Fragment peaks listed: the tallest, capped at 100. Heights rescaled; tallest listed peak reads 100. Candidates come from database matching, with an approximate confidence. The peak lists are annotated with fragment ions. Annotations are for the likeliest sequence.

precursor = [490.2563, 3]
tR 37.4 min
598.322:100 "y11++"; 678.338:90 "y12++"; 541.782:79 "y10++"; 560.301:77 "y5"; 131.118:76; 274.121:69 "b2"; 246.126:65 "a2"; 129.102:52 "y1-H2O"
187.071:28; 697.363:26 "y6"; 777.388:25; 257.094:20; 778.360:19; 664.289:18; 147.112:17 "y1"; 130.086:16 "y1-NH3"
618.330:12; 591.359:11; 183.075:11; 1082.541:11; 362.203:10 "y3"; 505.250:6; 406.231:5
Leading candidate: IC(+57.02)LGAEKHPTSQK, probability 99%
Modifications: carbamidomethylation on C2; Molecular formula: C62H105N19O20S; Calculated mass: 1467.7504 Da; Cleavages seen: 7 of 12; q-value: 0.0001; From protein: Pyruvate kinase (pykA, Q88N54); Residues the ladder does not order: G4-K7, P9-T10, S11-Q12

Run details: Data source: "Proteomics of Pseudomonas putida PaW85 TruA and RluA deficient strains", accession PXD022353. Sample from Pseudomonas putida KT2440. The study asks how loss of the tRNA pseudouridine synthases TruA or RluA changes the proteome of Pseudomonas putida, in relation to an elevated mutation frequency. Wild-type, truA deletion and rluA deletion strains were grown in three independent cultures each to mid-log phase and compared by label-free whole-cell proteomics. The sample: strain: PaW85 (KT2440 isogenic); material: whole cells; genotype: truA deletion; medium: M9 glucose + casamino acids; time: mid-log phase. Proteins were proteolysed with trypsin. Instrument = LTQ Orbitrap XL.